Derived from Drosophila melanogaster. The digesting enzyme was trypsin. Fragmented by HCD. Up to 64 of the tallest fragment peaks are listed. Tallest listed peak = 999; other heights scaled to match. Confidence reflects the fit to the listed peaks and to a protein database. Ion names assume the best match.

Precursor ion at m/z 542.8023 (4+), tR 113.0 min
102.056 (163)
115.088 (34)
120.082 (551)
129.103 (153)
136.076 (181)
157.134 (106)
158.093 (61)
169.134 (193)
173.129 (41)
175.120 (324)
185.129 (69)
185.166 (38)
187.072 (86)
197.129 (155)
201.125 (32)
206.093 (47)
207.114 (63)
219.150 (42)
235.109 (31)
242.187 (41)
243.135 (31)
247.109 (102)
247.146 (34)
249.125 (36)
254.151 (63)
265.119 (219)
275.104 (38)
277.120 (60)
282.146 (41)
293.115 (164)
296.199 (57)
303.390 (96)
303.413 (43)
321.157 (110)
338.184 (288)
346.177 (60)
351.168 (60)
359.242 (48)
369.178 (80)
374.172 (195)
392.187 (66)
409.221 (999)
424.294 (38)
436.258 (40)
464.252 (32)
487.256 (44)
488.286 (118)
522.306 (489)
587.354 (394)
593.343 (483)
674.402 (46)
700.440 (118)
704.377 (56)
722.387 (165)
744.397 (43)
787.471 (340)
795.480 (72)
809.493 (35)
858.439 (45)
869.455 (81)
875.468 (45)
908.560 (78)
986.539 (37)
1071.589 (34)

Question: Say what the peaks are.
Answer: y1 at 175.120 | y2 at 338.184 | y3 at 409.221 | y4 at 522.306 | y5 at 593.343 | y6 at 722.387 | y7 at 869.455 | b2 at 293.115 | b3 at 392.187 | y1-NH3 at 158.093 | y2-NH3 at 321.157 | y6-H2O at 704.377 | b2-H2O at 275.104 | b3-H2O at 374.172 | b4-H2O at 487.256 | b6-H2O at 744.397 | b7-H2O at 858.439 | b8-H2O at 986.539 | a1 at 102.056 | a2 at 265.119 | int(AL-CO) at 157.134 | int(PV-CO) at 169.134 | int(AL) at 185.129 | int(PV) at 197.129 | int(AY-CO) at 207.114 | int(VF-CO) at 219.150 | int(AY) at 235.109 | int(LK) at 242.187 | int(VF) at 247.146 | int(FE-CO) at 249.125 | int(FE) at 277.120 | int(PVV) at 296.199 | int(KPVV) at 424.294 | imm. F at 120.082 | imm. Y at 136.076

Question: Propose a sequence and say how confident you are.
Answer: EYVLKENKPVVFEALAYR
ID confidence: near certain

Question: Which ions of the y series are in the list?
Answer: y1, y2, y3, y4, y5, y6 and y7.

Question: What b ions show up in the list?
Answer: b2 and b3.